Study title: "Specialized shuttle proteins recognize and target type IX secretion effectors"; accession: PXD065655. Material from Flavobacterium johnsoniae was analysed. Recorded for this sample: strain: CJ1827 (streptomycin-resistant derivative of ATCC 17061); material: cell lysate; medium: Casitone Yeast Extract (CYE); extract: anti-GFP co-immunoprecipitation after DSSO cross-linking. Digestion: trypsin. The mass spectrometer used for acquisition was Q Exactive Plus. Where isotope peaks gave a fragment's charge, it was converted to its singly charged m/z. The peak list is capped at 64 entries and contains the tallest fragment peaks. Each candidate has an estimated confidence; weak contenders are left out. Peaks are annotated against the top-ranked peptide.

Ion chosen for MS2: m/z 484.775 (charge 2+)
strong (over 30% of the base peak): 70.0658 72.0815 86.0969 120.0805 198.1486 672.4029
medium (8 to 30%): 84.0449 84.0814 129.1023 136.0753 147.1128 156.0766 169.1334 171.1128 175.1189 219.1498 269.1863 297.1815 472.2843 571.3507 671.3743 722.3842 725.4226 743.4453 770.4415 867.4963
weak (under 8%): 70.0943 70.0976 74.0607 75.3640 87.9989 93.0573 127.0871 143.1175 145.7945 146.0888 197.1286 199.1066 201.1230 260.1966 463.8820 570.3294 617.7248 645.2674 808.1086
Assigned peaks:
mz,ion
147.1128,y1 +K
260.1966,y2 +I
570.3294,y4 +FY
671.3743,y5 +T
770.4415,y6 +V
867.4963,y7 +P
199.1066,b2 +TP
129.1023,y1-H2O
74.0607,a1
171.1128,a2
70.0658,immonium P
72.0815,immonium V
84.0814,immonium K-NH3
86.0969,immonium L/I
120.0805,immonium F
136.0753,immonium Y
Possible sequences:
#1 TPVTFYIK, 0.99
Modified residues: none; Molecular formula: C48H73N9O12; Theoretical neutral mass: 967.5379 Da; Intensity explained: 42%; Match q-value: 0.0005; Organism: Flavobacterium johnsoniae; Observed mass: 967.535 Da